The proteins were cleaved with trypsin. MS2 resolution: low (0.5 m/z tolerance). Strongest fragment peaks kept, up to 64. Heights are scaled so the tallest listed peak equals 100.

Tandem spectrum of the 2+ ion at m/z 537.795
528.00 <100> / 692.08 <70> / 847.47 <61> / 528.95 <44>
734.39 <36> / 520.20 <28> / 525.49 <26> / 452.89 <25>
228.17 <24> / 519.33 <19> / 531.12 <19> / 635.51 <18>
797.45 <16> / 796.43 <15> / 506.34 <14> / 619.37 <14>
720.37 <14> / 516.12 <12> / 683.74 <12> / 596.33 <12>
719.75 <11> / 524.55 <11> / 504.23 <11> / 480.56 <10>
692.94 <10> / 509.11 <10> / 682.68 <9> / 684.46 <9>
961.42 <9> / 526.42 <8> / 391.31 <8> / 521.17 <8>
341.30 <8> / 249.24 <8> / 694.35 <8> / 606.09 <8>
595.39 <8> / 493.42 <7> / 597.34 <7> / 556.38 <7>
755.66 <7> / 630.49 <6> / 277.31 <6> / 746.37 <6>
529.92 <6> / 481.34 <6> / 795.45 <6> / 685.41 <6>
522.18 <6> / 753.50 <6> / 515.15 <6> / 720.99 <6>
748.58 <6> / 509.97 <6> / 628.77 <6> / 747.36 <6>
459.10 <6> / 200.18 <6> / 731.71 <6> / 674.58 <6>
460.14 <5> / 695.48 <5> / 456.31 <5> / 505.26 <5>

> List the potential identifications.
INIDIDFPK, 0.99

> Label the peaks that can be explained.
391.31	y3
506.34	y4
619.37	y5
734.39	y6
847.47	y7
961.42	y8
228.17	b2
341.30	b3
456.31	b4
684.46	b6
200.18	a2

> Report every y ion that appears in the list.
y3, y4, y5, y6, y7 and y8.